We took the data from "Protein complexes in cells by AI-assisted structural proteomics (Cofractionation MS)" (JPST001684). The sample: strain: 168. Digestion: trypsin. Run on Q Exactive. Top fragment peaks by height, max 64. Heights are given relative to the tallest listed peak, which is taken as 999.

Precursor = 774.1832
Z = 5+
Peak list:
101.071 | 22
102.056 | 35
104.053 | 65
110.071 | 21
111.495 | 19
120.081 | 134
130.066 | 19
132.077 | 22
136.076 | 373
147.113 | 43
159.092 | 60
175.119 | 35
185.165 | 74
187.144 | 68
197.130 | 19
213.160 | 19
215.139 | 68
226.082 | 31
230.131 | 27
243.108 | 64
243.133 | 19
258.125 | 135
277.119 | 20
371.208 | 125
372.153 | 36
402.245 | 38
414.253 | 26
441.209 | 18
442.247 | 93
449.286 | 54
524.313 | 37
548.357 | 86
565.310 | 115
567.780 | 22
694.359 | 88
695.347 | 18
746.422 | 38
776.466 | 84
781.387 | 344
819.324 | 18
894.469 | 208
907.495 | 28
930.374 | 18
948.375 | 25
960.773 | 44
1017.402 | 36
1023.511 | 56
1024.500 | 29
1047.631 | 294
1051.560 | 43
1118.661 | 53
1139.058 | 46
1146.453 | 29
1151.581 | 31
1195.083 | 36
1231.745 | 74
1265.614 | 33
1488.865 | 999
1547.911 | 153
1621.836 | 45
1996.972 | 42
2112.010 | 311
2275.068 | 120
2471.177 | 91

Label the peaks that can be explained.
175.119 [y1+ +R], 402.245 [y3+ +NL], 565.310 [y4+ +Y], 694.359 [y5+ +E], 781.387 [y6+ +S], 894.469 [y7+ +L], 1023.511 [y8+ +E], 1265.614 [y10+ +NQ], 213.160 [b2+ +VI], 449.286 [b4+ +VH], 548.357 [b5+ +V], 776.466 [b7+ +ID], 1051.560 [b10+ +MSG], 1621.836 [b15+], 1996.972 [b18+ +PYD], 2112.010 [b19+ +D], 2275.068 [b20+ +Y], 567.780 [y9-NH3++], 2471.177 [b22-H2O+], 185.165 [a2+], 187.144 [int LT-CO], 197.130 [int LT-H2O], 215.139 [int LT], 243.108 [int NQ], 243.133 [int LE], 372.153 [int NQE], 101.071 [imm(Q)], 102.056 [imm(E)], 104.053 [imm(M)], 110.071 [imm(H)], 136.076 [imm(Y)]

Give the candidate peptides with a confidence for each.
VIVHVIDMSGLEGRDPYDDYLTINQELSEYNLR (almost certain, 99%)

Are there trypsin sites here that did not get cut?
No cut occurred after R14, so the count is 1.

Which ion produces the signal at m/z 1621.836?
m/z 1621.836 is identified as b15+, representing the first 15 residues (VIVHVIDMSGLEGRD), charge 1+.